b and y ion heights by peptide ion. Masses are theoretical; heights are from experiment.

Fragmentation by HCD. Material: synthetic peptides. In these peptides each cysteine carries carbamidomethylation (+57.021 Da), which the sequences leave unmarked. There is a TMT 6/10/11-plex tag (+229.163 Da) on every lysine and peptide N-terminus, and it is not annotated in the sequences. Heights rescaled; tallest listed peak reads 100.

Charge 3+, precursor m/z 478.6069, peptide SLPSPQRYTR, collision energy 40
```
175.119  35 y1
276.167  4 y2
298.169  2 y4²⁺
317.202  33 b1
410.725  7 y6²⁺
430.286  100 b2
439.230  12 y3
454.241  2 y7²⁺
498.295  5 b7²⁺
502.767  19 y8²⁺
527.339  3 b3
559.309  6 y9²⁺
579.827  1 b8²⁺
614.371  25 b4
630.351  5 b9²⁺
820.442  3 y6
839.482  1 b6
907.474  2 y7
1004.527  5 y8
```

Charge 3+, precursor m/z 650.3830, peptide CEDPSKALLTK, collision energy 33
```
376.276  8 y1
390.201  3 b1
477.323  6 y2
519.243  3 b2
566.397  2 y6²⁺
588.310  5 b6²⁺
590.407  5 y3
623.829  8 b7²⁺
634.270  52 b3
658.439  100 y8²⁺
680.371  8 b8²⁺
703.492  4 y4
715.953  4 y9²⁺
736.913  5 b9²⁺
774.529  3 y5
780.474  3 y10²⁺
787.437  2 b10²⁺
```

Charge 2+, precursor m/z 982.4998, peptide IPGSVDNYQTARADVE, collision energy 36
```
148.060  1 y1
247.129  2 y2
343.254  100 b1
440.307  2 b2
497.328  3 b3
584.361  5 b4
589.294  4 y5
660.331  4 y6
683.429  3 b5
761.379  5 y7
766.407  2 b12²⁺
798.456  9 b6
811.376  7 y15²⁺
859.439  15 b14²⁺
889.437  6 y8
908.973  3 b15²⁺
912.499  4 b7
1052.501  5 y9
1075.562  3 b8
1166.544  27 y10
1203.621  2 b9
1281.571  3 y11
1524.693  2 y14
1621.745  18 y15
```

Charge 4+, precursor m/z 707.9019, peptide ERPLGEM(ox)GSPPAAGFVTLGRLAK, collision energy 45
```
258.161  5 b2²⁺
359.213  18 b1
363.229  4 b4²⁺
376.276  57 y1
387.263  4 y5²⁺
391.740  10 b5²⁺
443.805  7 y6²⁺
447.313  34 y2
456.261  25 b6²⁺
494.329  6 y7²⁺
510.650  2 y13³⁺
515.314  17 b2
529.779  6 b7²⁺
543.001  6 y14³⁺
543.863  9 y8²⁺
558.289  7 b8²⁺
560.397  31 y3
601.805  17 b9²⁺
612.367  3 b3
617.398  8 y9²⁺
645.908  18 y10²⁺
650.332  4 b10²⁺
681.427  39 y11²⁺
716.945  36 y12²⁺
734.377  10 b12²⁺
765.472  100 y13²⁺
769.895  3 b13²⁺
773.519  10 y5
782.472  6 b5
798.406  10 b14²⁺
813.998  40 y14²⁺
857.514  5 y15²⁺
911.515  14 b6
987.651  17 y7
1052.575  9 y19²⁺
1086.720  9 y8
1202.604  5 b9
1227.162  5 b22²⁺
1233.788  8 y9
1290.810  11 y10
1361.847  7 y11
1432.884  6 y12
1529.937  7 y13
```

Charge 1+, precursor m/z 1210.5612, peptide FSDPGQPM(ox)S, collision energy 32
```
350.138  11 y3
377.239  6 b1
464.271  5 b2
579.298  100 b3
632.271  6 y6
676.350  2 b4
733.372  9 b5
861.430  48 b6
958.483  2 b7
```

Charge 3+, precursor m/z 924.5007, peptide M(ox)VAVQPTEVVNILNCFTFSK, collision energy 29
```
376.276  45 y1
463.308  38 y2
476.274  5 b2
547.311  6 b3
610.376  26 y3
646.380  22 b4
711.424  34 y4
774.438  100 b5
858.492  33 y5
972.539  9 b7
1018.523  27 y6
1101.581  23 b8
1132.566  58 y7
1200.650  14 b9
1245.650  52 y8
1299.718  16 b10
1358.734  9 y9
1413.761  10 b11
1472.777  22 y10
1526.845  8 b12
1639.929  5 b13
```

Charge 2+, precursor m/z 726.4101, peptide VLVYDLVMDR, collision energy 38
```
175.119  100 y1
290.146  6 y2
329.239  68 b1
421.186  7 y3
442.323  50 b2
520.255  5 y4
541.391  36 b3
633.339  89 y5
704.454  11 b4
748.366  8 y6
819.481  89 b5
911.429  16 y7
932.565  29 b6
1010.498  19 y8
1031.634  14 b7
1123.582  39 y9
1277.701  14 b9
```

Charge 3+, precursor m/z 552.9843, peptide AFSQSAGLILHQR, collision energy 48
```
175.119  58 y1
220.622  17 y3²⁺
301.207  100 b1
303.178  26 y2
440.236  48 y3
448.276  97 b2
535.308  79 b3
553.320  54 y4
663.366  53 b4
666.405  28 y5
750.398  33 b5
779.489  8 y6
821.435  21 b6
836.510  18 y7
878.457  41 b7
991.541  5 b8
994.579  5 y9
```

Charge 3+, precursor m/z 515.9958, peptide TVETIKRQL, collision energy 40
```
132.102  14 y1
260.160  7 y2
331.218  45 b1
387.263  17 y4²⁺
416.262  14 y3
430.286  64 b2
443.805  7 y5²⁺
494.329  62 y6²⁺
558.851  17 y7²⁺
559.329  100 b3
565.863  86 b6²⁺
608.385  40 y8²⁺
643.913  10 b7²⁺
660.377  69 b4
987.651  7 y6
1116.694  7 y7
```

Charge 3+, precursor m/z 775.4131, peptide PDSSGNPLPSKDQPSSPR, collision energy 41
```
175.119  9 y1
272.172  14 y2
359.204  5 y3
442.250  40 b2
446.236  3 y4
529.282  8 b3
543.289  19 y5
615.836  2 y9²⁺
616.314  12 b4
664.362  17 y10²⁺
671.347  59 y6
673.335  34 b5
769.430  5 y12²⁺
769.933  8 b11²⁺
786.374  5 y7
787.378  100 b6
827.446  11 b12²⁺
854.963  1 y14²⁺
884.431  7 b7
891.475  3 b13²⁺
941.995  3 y16²⁺
997.515  9 b8
999.508  1 y17²⁺
1230.664  2 y9
1327.717  17 y10
1537.854  3 y12
1538.858  2 b11
```

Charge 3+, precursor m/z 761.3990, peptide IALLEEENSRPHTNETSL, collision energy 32
```
110.071  5 imm(H)
132.102  9 y1
219.134  32 y2
320.182  9 y3
343.254  13 b1
414.291  13 b2
449.224  3 y4
527.375  41 b3
563.267  3 y5
628.305  4 y11²⁺
640.460  35 b4
664.315  3 y6
692.885  100 b10²⁺
741.412  10 b11²⁺
757.348  3 y13²⁺
769.502  42 b5
809.941  97 b12²⁺
821.869  1 y14²⁺
860.465  34 b13²⁺
917.486  29 b14²⁺
970.471  3 y17²⁺
982.008  51 b15²⁺
1027.587  14 b7
1032.532  16 b16²⁺
1054.528  5 y9
1076.048  5 b17²⁺
1228.662  3 b9
1255.603  5 y11
1384.645  4 y12
1513.688  3 y13
```

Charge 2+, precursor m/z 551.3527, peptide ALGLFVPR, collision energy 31
```
175.119  28 y1
272.172  28 y2
301.207  38 b1
371.240  5 y3
414.291  22 b2
471.313  11 b3
518.309  8 y4
584.397  48 b4
631.393  6 y5
688.414  33 y6
731.465  100 b5
801.498  40 y7
830.534  95 b6
927.586  6 b7
```

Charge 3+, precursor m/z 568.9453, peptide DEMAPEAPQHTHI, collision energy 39
```
132.102  6 y1
269.161  24 y2
345.197  39 b1
366.693  16 y6²⁺
370.208  9 y3
474.240  70 b2
507.267  10 y4
605.280  83 b3
676.317  100 b4
732.379  20 y6
803.416  11 y7
902.413  22 b6
973.450  6 b7
1029.511  5 y9
```

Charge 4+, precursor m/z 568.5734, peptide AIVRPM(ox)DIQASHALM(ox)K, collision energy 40
```
262.159  2 y2²⁺
301.207  11 b1
318.701  3 y3²⁺
335.234  11 b4²⁺
376.276  57 y1
414.291  19 b2
422.749  7 y5²⁺
457.278  2 b6²⁺
501.784  1 y7²⁺
513.360  10 b3
514.792  38 b7²⁺
522.287  11 b12³⁺
523.311  31 y2
545.966  5 b13³⁺
571.334  21 b8²⁺
622.355  3 y9²⁺
635.363  52 b9²⁺
636.395  27 y3
670.882  54 b10²⁺
707.432  15 y4
714.398  100 b11²⁺
782.927  3 b12²⁺
818.446  1 b13²⁺
844.491  1 y5
931.523  1 y6
1028.576  2 b7
1141.660  1 b8
```